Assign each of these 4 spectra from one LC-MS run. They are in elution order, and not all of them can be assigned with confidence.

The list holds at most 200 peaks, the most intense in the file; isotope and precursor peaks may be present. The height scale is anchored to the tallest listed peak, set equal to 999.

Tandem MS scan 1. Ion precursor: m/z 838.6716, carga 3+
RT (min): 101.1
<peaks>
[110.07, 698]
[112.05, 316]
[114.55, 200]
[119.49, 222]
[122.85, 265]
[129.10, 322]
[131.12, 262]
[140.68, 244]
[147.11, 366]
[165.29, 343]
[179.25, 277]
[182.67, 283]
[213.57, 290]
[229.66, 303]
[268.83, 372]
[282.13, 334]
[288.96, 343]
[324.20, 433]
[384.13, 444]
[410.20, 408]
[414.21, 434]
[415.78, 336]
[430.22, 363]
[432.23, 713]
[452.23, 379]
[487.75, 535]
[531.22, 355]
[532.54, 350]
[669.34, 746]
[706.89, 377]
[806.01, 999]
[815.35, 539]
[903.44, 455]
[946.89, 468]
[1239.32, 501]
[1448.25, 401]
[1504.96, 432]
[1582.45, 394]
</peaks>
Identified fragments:
806.01  parent-H3PO4(3+)
669.34  b(6)
432.23  y(4)
110.07  immonium H
815.35  y(8)-H3PO4
487.75  b(9)(2+)
903.44  b(8)
452.23  b(8)(2+)
147.11  y(1)
129.10  y(1)-H2O
Rank 1: DGVHFLPHASSSAQS[Phospho]PC[Carbamidomethyl]GS[Phospho]PGMK (prob. 85%)
Chemical formula: C99H154N30O39P2S2
Calculated monoisotopic mass: 2512.9906 Da
Backbone bonds with an ion: 5 of 22
Protein: Girdin (Ccdc88a, Q5SNZ0)
Precursor neutral mass: 2512.993 Da

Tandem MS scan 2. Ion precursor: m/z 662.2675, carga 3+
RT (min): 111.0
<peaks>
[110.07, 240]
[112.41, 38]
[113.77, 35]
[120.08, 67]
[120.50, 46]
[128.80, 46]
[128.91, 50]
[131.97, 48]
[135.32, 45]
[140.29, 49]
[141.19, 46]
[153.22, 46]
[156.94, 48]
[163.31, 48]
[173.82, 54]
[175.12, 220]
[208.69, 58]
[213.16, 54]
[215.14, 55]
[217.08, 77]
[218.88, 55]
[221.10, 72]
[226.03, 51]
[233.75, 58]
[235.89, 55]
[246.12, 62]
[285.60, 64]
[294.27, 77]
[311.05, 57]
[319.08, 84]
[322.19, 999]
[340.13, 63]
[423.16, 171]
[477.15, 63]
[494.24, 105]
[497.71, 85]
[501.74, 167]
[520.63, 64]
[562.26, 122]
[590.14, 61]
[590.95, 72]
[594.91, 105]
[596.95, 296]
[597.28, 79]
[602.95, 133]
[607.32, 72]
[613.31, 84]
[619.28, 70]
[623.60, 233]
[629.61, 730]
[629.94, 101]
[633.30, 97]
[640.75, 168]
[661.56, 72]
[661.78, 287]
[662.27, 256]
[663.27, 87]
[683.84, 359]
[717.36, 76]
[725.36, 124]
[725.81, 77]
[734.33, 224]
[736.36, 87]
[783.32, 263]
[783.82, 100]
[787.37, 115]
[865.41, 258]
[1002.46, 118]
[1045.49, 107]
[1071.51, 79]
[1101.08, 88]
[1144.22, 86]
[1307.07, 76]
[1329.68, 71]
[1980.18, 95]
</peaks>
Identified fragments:
322.19  y(2)
629.61  parent-H3PO4(3+)
683.84  y(12)-H3PO4(2+)
783.32  b(14)-H3PO4(2+)
865.41  y(7)
662.27  parent(3+)
110.07  immonium H
175.12  y(1)
423.16  b(4)-H3PO4
640.75  b(11)-H3PO4(2+)
501.74  y(8)(2+)
1002.46  y(8)
494.24  y(4)
594.91  y(14)(3+)
629.94  parent-H3PO4(3+) isotope
783.82  b(14)-H3PO4(2+) isotope
736.36  y(6)
319.08  internal HT[Phospho]
725.81  b(13)-H3PO4(2+)
607.32  y(5)
619.28  b(6)-H3PO4
120.08  immonium F
340.13  b(3)
Rank 1: DSHT[Phospho]PVS[Phospho]VHEEIGDFR (prob. 95%)
Chemical formula: C78H119N23O34P2
Calculated monoisotopic mass: 1983.7765 Da
Backbone bonds with an ion: 9 of 15
Protein: Bromodomain PHD finger transcription factor (Bptf, A2A654)
Precursor neutral mass: 1983.781 Da

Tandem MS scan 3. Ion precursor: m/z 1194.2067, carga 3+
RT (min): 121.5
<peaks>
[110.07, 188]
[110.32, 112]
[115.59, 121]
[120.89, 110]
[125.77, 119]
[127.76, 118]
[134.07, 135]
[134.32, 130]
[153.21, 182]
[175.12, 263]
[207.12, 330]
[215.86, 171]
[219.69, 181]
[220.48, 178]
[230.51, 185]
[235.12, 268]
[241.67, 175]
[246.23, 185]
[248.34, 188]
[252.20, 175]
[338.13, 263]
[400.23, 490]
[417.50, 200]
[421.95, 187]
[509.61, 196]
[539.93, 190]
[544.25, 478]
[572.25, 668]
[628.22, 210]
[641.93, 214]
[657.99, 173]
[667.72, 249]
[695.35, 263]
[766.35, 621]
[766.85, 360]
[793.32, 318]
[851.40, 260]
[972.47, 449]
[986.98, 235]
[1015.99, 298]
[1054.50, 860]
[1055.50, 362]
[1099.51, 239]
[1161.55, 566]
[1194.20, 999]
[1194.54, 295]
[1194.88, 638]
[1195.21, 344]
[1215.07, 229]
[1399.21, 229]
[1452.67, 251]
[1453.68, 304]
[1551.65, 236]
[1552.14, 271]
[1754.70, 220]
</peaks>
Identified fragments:
1194.20  parent(3+)
1054.50  b(10)
572.25  b(5)
1194.88  parent(3+) 2nd isotope
766.35  b(14)(2+)
1161.55  parent-H3PO4(3+)
400.23  y(3)
544.25  a(5)
972.47  b(18)(2+)
1055.50  b(10) isotope
766.85  b(14)(2+) isotope
1195.21  parent(3+) 3rd isotope
207.12  internal PH-CO
793.32  y(6)
1453.68  y(14)-H3PO4 isotope
1015.99  b(19)(2+)
1194.54  parent(3+) isotope
235.12  internal PH
338.13  b(3)
695.35  y(6)-H3PO4
175.12  y(1)
851.40  b(16)(2+)
1452.67  y(14)-H3PO4
1099.51  y(10)-H3PO4
1215.07  y(23)-H3PO4(2+)
110.07  immonium H
Rank 1: [Gln->pyro-Glu]-QPEPHPGSLQPHQDLGLESPAGQTESSPES[Phospho]PQR (prob. 90%)
Chemical formula: C148H227N44O58P
Calculated monoisotopic mass: 3579.5903 Da
Backbone bonds with an ion: 10 of 32
Protein: Coiled-coil domain-containing protein 86 (Ccdc86, Q9JJ89)
Precursor neutral mass: 3579.598 Da

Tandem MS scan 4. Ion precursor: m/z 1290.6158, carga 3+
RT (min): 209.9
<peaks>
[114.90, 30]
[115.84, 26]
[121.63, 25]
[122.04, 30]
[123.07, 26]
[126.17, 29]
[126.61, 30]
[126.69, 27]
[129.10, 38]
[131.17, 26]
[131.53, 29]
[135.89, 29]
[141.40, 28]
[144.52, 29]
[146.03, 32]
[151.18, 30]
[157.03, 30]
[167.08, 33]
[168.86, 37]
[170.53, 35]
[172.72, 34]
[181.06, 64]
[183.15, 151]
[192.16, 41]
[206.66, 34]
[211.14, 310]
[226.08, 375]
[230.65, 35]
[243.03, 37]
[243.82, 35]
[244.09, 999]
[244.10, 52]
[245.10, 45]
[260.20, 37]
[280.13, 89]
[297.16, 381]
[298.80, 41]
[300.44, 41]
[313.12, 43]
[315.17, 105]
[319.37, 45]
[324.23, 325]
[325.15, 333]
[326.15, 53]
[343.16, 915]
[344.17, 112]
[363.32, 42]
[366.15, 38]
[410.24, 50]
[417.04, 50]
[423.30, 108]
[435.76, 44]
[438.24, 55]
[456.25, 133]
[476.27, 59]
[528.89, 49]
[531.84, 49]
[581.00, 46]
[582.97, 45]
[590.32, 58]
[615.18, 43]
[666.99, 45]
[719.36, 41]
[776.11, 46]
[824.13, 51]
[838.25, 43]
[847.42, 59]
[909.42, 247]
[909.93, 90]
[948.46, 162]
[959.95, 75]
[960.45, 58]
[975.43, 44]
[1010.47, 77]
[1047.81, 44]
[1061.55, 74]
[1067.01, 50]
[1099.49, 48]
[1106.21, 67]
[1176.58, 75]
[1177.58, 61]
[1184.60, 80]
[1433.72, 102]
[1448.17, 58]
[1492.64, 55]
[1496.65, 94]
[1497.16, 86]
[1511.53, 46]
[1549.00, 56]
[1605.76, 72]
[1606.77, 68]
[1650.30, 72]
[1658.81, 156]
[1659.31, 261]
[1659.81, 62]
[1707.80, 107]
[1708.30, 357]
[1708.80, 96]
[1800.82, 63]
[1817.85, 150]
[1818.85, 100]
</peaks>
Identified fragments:
244.09  b(2)
343.16  b(3)
226.08  b(2)-H2O
1708.30  y(30)(2+) isotope
325.15  b(3)-H2O
324.23  internal IPL
211.14  internal IP
1659.31  y(30)-H3PO4(2+) isotope
909.42  y(16)(2+)
948.46  y(8)
1658.81  y(30)-H3PO4(2+)
183.15  internal IP-CO
1817.85  y(16)
456.25  b(4)
344.17  b(3) isotope
423.30  internal VIPL
1707.80  y(30)(2+)
315.17  a(3)
1433.72  y(12)
1818.85  y(16) isotope
1708.80  y(30)(2+) 2nd isotope
1496.65  y(26)(2+)
909.93  y(16)(2+) isotope
1497.16  y(26)(2+) isotope
1010.47  y(18)(2+)
1176.58  y(10)
959.95  y(17)(2+)
1061.55  y(9)
1605.76  y(14)
1606.77  y(14) isotope
1800.82  y(16)-NH3
1659.81  y(30)-H3PO4(2+) 2nd isotope
1177.58  y(10) isotope
476.27  y(4)
847.42  y(7)
590.32  y(5)
960.45  y(17)(2+) isotope
438.24  b(4)-H2O
326.15  b(3)-H2O isotope
1067.01  y(19)(2+)
245.10  b(2) isotope
719.36  y(6)
129.10  y(1)-H2O
260.20  y(2)
Rank 1: ENVIPLLVTS[Phospho]NSDQFLTTPDGDEKDITQENSELK (prob. 40%); else ENVIPLLVTSNS[Phospho]DQFLTTPDGDEKDITQENSELK (prob. 35%); else ENVIPLLVT[Phospho]SNSDQFLTTPDGDEKDITQENSELK (prob. 25%)
The site of the modification is ambiguous.
Protein: Transmembrane anterior posterior transformation protein 1 (Tapt1, Q4VBD2)
Precursor neutral mass: 3868.826 Da

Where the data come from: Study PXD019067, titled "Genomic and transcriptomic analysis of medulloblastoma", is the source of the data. Species: Mus musculus. Conditions of this sample: material: cerebellar neural progenitor cells (primary culture); extract: phosphopeptides. enzyme=trypsin. The spectra were recorded on LTQ Orbitrap Elite.